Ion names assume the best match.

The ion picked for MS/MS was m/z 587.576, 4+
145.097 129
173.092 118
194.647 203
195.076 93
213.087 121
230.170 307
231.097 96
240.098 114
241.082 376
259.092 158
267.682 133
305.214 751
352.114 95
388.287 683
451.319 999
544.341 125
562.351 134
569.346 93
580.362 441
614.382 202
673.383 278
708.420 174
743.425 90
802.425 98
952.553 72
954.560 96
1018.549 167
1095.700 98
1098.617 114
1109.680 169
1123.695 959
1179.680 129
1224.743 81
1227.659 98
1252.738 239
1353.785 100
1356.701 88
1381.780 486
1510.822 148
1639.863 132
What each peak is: 231.097: int EE-28 | 241.082: int EE-18 | 259.092: int EE | 305.214: cleaved tag | 451.319: y1 | 544.341: b2-18 | 562.351: b2 | 580.362: y2 | 673.383: b3-18 | 708.420: y3 | 1095.700: a4 | 1123.695: b4 | 1224.743: a5 | 1252.738: b5 | 1353.785: a6 | 1381.780: b6 | 1510.822: b7 | 1639.863: b8
Ranking: {"K(+304.21)EEK(+304.21)EEEEQEK(+304.21)": "fairly confident"}
PTMs: a TMTpro tag on K1, a TMTpro tag on K4 and a TMTpro tag on K11 | Elemental formula: C82[13C]21H170N18[15N]6O36 | Explained intensity: 63% | Backbone bonds with an ion: 8 of 10 | Protein match: Caldesmon 1 (Cald1, E9QA15) | Residues: 185-195 | Observed mass: 2346.275 Da | Order taken from the database: K1-E2, E3-K4

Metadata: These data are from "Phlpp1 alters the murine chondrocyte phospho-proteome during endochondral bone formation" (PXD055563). Species: Mus musculus. Sample details: material: chondrocytes; extract: total protein (unenriched); fraction: 01. Protease: trypsin. Instrument: Orbitrap Fusion Lumos.